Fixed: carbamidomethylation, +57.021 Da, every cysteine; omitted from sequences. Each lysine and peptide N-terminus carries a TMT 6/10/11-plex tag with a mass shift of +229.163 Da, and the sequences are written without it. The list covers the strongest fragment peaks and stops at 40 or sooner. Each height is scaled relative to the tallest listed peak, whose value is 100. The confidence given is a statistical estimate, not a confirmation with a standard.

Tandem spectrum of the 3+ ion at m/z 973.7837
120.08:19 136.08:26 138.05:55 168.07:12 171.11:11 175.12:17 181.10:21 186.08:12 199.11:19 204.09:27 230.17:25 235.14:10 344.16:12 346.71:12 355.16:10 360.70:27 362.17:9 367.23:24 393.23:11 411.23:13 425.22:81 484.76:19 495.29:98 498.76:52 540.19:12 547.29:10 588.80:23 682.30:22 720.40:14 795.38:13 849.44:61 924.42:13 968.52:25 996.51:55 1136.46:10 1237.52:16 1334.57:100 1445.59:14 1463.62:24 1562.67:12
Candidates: {"HQPQEFPTYVEPTN(-17.03)DEICEAFR": 0.70}
Precursor neutral mass: 2918.329 Da
Labelled peaks: 120.08: imm. F | 136.08: imm. Y | 171.11: internal PT-28 | 175.12: y1 | 181.10: internal PT-18 | 199.11: internal PT | 230.17: intact tag | 344.16: internal PTY-18 | 355.16: internal PQE | 360.70: b4^2 | 362.17: internal PTY | 367.23: b1 | 393.23: y3 | 425.22: b5^2 | 495.29: b2 | 498.76: b6^2 | 540.19: internal PTN(-17.03)DE | 547.29: b7^2 | 588.80: b8-18^2 | 682.30: y5 | 720.40: b4 | 795.38: y6 | 849.44: b5 | 924.42: y7 | 968.52: a6 | 996.51: b6 | 1136.46: y9 | 1237.52: y10 | 1334.57: y11 | 1445.59: y12-18 | 1463.62: y12 | 1562.67: y13

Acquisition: This one is from Homo sapiens. Sample details: material: vitreous humor. Protease for the digest: trypsin. The peptide ions were fragmented by HCD; the mass spectrometer was Orbitrap Exploris 480.